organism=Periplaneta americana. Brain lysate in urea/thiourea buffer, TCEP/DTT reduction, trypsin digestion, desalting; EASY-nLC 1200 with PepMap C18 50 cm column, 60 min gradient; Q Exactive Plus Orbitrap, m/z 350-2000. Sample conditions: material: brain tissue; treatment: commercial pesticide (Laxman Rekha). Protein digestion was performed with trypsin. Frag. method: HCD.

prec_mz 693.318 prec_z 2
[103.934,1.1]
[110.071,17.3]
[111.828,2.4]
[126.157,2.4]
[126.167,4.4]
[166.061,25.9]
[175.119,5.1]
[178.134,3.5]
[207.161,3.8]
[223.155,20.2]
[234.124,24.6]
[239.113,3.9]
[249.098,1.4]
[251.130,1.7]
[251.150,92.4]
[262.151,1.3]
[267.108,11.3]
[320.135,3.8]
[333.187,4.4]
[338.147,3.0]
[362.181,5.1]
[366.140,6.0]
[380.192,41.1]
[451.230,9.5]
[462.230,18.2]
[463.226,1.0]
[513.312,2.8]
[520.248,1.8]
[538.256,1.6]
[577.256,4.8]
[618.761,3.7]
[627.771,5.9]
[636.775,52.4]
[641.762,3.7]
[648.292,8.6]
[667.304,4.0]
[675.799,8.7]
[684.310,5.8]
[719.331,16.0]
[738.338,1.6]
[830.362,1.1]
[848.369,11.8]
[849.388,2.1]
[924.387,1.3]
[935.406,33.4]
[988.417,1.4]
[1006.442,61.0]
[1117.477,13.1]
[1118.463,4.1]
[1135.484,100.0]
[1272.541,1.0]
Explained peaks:
y1 +R 175.12
y2 +S 262.15
y3 +A 333.19
y4 +E 462.23
y5 +D 577.26
y6 +A 648.29
y7 +A 719.33
y8 +E 848.37
y9 +S 935.41
y10 +A 1006.44
y11 +E 1135.48
y12 +H 1272.54
y12 2+ 636.78
b2 +LH 251.15
b3 +E 380.19
b4 +A 451.23
b5 +S 538.26
b6 +E 667.30
b7 +A 738.34
y8-H2O 830.36
y11-H2O 1117.48
y11-NH3 1118.46
y12-H2O 2+ 627.77
b3-H2O 362.18
b5-H2O 520.25
a2 223.16
parent-H2O 2+ 684.31
internal HE-CO 239.11
internal HE-H2O 249.10
internal HE 267.11
internal HEA-H2O 320.14
internal HEA 338.15
immonium H 110.07
Leading candidate: LHEASEAADEASR
Confidence: very strong, 99%
PTMs: none
Formula: C55H88N18O24
Theoretical neutral mass: 1384.6219 Da
Explained intensity: 85%
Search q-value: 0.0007
Observed mass: 1384.621 Da